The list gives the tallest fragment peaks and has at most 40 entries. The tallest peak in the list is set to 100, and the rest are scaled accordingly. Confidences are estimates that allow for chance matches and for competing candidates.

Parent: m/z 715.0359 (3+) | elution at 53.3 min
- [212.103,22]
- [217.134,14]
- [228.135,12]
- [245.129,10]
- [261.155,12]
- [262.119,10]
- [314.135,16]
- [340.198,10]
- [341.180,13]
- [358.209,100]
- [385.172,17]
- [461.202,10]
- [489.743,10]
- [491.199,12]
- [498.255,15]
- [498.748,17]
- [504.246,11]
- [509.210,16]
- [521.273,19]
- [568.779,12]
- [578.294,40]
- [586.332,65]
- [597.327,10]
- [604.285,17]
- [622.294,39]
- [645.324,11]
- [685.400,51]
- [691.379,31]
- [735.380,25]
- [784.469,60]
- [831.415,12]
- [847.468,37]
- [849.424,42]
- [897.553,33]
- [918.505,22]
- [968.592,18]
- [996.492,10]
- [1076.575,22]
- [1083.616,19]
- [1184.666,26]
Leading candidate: EHGGQIINFASAAGVLGYPNK
Assignment confidence: 0.99
Modified residues: none
Chemical formula: C96H147N27O29
Calculated monoisotopic mass: 2142.0858 Da
Precursor error: +0.0 ppm
Bonds covered: 13 of 20
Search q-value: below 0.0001
Observed mass: 2142.086 Da
Residues whose order the peaks leave open: E1-Q5, S11-A12, G14-V15, N20-K21
Annotated peaks: 212.103 is int PN, 228.135 is int IN, 261.155 is y2, 262.119 is int NF, 340.198 is y3-H2O, 341.180 is y3-NH3, 358.209 is y3, 489.743 is b9-H2O++, 491.199 is b5-H2O, 498.748 is b9++, 504.246 is y4-NH3, 509.210 is b5, 521.273 is y4, 568.779 is b11-H2O++, 578.294 is y5, 604.285 is b6-H2O, 622.294 is b6, 691.379 is y6, 735.380 is b7, 831.415 is b8-H2O, 847.468 is y8, 849.424 is b8, 918.505 is y9, 996.492 is b9, 1076.575 is y11
Looks chimeric with: FPTDALVVPSGGLR (2+, m/z 714.90): 245.129 is b2, 461.202 is b4, 586.332 is y6, 645.324 is b6, 685.400 is y7, 784.469 is y8, 897.553 is y9, 968.592 is y10, 1083.616 is y11, 1184.666 is y12

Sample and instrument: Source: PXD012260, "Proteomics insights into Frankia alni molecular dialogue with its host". The sample was prepared from Frankia alni ACN14a. Recorded for this sample: strain: ACN14a. Cleavage enzyme: trypsin. The spectra were recorded on Q Exactive.